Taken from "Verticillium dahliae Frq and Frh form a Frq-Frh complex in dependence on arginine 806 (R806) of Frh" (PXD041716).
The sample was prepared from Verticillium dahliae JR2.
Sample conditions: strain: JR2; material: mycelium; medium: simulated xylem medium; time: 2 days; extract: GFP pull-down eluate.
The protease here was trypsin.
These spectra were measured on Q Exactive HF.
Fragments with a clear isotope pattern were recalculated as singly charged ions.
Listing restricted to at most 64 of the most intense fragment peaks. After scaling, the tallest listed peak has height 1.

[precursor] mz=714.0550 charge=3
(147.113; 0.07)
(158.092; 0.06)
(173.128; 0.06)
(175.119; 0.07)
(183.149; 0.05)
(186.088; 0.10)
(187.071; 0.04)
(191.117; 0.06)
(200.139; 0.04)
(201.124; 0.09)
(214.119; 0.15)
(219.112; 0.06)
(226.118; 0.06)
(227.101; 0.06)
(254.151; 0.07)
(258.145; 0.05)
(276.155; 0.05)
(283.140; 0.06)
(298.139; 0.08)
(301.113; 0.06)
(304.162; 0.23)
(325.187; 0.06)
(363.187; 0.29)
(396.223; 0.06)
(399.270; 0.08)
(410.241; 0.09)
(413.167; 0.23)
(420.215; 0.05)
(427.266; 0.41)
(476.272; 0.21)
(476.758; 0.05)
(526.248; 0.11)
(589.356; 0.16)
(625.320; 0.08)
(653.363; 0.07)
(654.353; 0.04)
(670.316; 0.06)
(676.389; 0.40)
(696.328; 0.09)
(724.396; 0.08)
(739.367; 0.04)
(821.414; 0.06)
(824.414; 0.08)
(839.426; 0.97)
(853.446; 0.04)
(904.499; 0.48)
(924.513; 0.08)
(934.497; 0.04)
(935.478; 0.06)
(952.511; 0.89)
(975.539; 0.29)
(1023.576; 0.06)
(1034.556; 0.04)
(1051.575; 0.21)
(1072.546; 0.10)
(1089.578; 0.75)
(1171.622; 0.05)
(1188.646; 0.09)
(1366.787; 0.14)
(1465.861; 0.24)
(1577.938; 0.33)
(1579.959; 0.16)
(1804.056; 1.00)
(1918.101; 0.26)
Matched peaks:
147.11: y1+ +K
276.16: y2+ +E
363.19: y3+ +S
476.27: y4+ +L
589.36: y5+ +L
676.39: y6+ +S
904.50: y8+ +DL
975.54: y9+ +A
1089.58: y10+ +N
1188.65: y11+ +V
200.14: b2+ +KA
427.27: b4+ +NI
653.36: b6+ +PE
724.40: b7+ +A
839.43: b8+ +D
420.22: b8++
952.51: b9+ +L
476.76: b9++
1051.58: b10+ +V
258.15: y2-H2O+
1072.55: y10-NH3+
1171.62: y11-NH3+
410.24: b4-NH3+
254.15: b5-NH3++
821.41: b8-H2O+
934.50: b9-H2O+
935.48: b9-NH3+
1034.56: b10-NH3+
399.27: a4+
924.51: a9+
1023.58: a10+
158.09: int AN-CO
173.13: int LS-CO
186.09: int AN
187.07: int AD
201.12: int LS
214.12: int VN
227.10: int PE
298.14: int PEA
301.11: int NAD
325.19: int NIP
396.22: int ANIP
413.17: int PEAD
526.25: int PEADL
625.32: int PEADLV
Interpretation: KANIPEADLVNADLSLLSEK (confidence 0.99)
Modifications: none
Calculated monoisotopic mass: 2139.1423 Da
Error: +0.4 ppm
Bond coverage: 15 of 19
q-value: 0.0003
Measured neutral mass: 2139.143 Da